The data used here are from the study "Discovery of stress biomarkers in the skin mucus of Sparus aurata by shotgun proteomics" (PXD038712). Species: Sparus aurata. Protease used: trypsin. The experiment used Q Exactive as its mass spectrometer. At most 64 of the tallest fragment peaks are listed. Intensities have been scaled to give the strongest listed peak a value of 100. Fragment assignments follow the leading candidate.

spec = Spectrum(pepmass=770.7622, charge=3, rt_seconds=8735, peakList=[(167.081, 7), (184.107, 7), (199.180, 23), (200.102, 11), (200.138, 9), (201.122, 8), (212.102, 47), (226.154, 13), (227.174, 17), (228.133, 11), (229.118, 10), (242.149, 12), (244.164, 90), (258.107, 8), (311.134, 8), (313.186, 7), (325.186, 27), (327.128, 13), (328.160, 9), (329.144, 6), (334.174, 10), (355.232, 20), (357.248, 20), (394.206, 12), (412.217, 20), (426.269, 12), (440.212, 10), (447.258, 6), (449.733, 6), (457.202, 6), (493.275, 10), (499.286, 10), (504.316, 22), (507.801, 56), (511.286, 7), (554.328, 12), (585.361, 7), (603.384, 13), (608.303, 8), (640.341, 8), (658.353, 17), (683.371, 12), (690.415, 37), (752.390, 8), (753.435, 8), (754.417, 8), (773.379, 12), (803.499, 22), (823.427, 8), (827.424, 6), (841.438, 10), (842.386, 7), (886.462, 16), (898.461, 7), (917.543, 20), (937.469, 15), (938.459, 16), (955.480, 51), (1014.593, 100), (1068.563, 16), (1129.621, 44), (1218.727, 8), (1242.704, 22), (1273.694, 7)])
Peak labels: 184.107 int. PN-CO, 199.180 a2, 200.102 int. QA, 200.138 int. NL-CO, 201.122 int. LS, 212.102 int. PN, 226.154 y2-H2O, 227.174 b2, 228.133 int. NL, 229.118 int. LD, 242.149 int. LQ, 244.164 y2, 258.107 int. QE, 311.134 int. AQE-H2O, 313.186 int. LQA, 325.186 int. PNL, 327.128 int. DPN, 328.160 int. QAQ, 329.144 int. AQE, 334.174 int. SVF, 355.232 b3, 357.248 y3, 412.217 int. PNLS, 426.269 b4, 440.212 int. LDPN, 447.258 int. LSVF, 457.202 int. QAQE, 499.286 y9-NH3++, 504.316 y4, 507.801 y9++, 511.286 int. PNLSV, 554.328 b5, 603.384 y5, 658.353 int. PNLSVF, 683.371 b6, 690.415 y6, 752.390 b7-H2O, 803.499 y7, 823.427 b8-H2O, 841.438 b8, 898.461 b9, 917.543 y8, 937.469 b10-H2O, 938.459 b10-NH3, 955.480 b10, 1014.593 y9, 1068.563 b11, 1129.621 y10, 1242.704 y11
Best hit: LLQAQESAGGILDPNLSVFLPK (confidence 0.99)
Mods: none | Matched intensity: 88% | Cleavages seen: 18 of 21 | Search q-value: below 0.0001 | Source protein: Desmoplakin b (LOC115591463, A0A671W225) | Location: 2343-2364 | Taxon: Sparus aurata | Precursor neutral mass: 2309.265 Da | Residues the ladder does not order: S7-A8, P21-K22